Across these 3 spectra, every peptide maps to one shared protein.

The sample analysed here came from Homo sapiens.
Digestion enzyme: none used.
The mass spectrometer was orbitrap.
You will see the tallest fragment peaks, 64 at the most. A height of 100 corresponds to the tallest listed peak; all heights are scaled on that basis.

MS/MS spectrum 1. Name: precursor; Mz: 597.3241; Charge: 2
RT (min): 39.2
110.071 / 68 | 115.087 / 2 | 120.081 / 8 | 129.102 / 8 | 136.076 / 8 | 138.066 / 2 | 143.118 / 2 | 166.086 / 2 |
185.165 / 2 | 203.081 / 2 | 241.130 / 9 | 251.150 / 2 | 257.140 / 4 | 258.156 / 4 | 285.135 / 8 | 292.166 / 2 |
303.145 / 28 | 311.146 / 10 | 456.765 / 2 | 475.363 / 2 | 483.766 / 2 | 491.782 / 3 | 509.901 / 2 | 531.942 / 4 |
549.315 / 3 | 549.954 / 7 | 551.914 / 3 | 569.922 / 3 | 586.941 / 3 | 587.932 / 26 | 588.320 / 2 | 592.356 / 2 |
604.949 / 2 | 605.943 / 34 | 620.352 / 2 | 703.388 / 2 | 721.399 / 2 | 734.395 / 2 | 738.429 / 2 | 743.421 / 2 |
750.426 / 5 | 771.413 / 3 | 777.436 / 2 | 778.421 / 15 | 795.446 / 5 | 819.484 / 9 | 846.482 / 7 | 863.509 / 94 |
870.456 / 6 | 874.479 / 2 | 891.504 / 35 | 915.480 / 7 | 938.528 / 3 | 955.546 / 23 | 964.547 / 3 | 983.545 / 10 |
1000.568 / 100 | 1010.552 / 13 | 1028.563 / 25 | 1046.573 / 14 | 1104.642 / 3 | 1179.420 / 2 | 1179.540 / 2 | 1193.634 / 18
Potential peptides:
1) TRYKATGLHF (0.99)
Peaks accounted for: 1000.568 is a(9) | 863.509 is a(8) | 110.071 is imm. H | 891.504 is b(8) | 303.145 is y(2) | 1028.563 is b(9) | 778.421 is b(7) | 1010.552 is b(9)-H2O | 241.130 is b(2)-NH3 | 136.076 is imm. Y | 120.081 is imm. F | 285.135 is y(2)-H2O | 750.426 is a(7) | 258.156 is b(2) | 549.315 is b(4) | 166.086 is y(1) | 588.320 is parent-H2O++ | 703.388 is b(6)-H2O | 721.399 is b(6) | 592.356 is a(5) | 620.352 is b(5) | 874.479 is b(8)-NH3

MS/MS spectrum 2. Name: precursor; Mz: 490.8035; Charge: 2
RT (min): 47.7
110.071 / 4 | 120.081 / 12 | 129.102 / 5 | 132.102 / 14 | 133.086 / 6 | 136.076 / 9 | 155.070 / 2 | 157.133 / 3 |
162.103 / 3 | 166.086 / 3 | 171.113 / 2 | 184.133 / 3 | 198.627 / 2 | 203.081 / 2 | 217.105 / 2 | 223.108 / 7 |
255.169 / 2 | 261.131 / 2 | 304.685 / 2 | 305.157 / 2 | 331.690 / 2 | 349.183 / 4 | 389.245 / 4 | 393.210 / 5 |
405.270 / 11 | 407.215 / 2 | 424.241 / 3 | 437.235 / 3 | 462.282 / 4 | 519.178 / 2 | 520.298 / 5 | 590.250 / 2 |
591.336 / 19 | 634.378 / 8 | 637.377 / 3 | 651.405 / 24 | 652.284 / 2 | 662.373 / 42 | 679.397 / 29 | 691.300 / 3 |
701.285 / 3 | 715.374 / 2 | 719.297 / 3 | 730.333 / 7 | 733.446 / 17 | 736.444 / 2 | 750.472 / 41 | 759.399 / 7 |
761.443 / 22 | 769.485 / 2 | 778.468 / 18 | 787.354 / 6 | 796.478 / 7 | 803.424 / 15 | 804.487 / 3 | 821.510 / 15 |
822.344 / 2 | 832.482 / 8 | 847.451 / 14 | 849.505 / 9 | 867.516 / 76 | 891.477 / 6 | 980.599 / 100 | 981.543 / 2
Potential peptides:
1) [-17.0265]-QRRLAAVAL (0.99)
Peaks accounted for: 980.599 is parent | 662.373 is b(6)-NH3 | 750.472 is a(7) | 679.397 is b(6) | 651.405 is a(6) | 761.443 is b(7)-NH3 | 591.336 is b(5)-NH3 | 778.468 is b(7) | 821.510 is a(8) | 132.102 is y(1) | 849.505 is b(8) | 832.482 is b(8)-NH3 | 520.298 is b(4)-NH3 | 424.241 is b(3) | 304.685 is b(5)++ | 331.690 is b(6)-NH3++ | 407.215 is b(3)-NH3

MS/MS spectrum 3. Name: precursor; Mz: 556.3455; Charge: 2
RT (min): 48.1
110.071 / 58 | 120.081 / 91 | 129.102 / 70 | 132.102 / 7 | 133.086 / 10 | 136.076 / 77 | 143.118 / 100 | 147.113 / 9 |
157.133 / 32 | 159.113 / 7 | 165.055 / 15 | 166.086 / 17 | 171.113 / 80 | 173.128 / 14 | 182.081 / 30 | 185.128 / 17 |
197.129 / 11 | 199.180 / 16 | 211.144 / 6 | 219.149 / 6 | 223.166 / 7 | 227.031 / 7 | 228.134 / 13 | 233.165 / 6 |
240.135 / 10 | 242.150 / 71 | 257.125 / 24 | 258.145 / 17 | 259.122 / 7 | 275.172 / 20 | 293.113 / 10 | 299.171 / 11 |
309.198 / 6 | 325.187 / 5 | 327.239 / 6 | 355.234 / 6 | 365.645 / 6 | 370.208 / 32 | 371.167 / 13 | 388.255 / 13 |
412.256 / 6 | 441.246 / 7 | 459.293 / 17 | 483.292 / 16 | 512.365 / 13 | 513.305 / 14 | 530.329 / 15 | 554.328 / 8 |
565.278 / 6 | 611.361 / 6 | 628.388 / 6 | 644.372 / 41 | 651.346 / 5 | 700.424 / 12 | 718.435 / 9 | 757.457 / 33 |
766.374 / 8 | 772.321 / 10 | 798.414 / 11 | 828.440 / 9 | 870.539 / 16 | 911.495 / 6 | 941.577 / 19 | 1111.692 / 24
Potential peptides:
1) AVALINAAIQK (0.99)
Peaks accounted for: 143.118 is a(2) | 171.113 is b(2) | 242.150 is b(3) | 129.102 is y(1)-H2O | 644.372 is y(6) | 757.457 is y(7) | 370.208 is internal INAA | 257.125 is internal NAA | 275.172 is y(2) | 941.577 is y(9) | 459.293 is y(4) | 258.145 is y(2)-NH3 | 870.539 is y(8) | 530.329 is y(5) | 513.305 is y(5)-NH3 | 388.255 is y(3) | 299.171 is internal INA | 147.113 is y(1) | 355.234 is b(4) | 327.239 is a(4) | 412.256 is internal ALIN

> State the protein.
Ras GTPase-activating-like protein IQGAP1 (IQGAP1, P46940).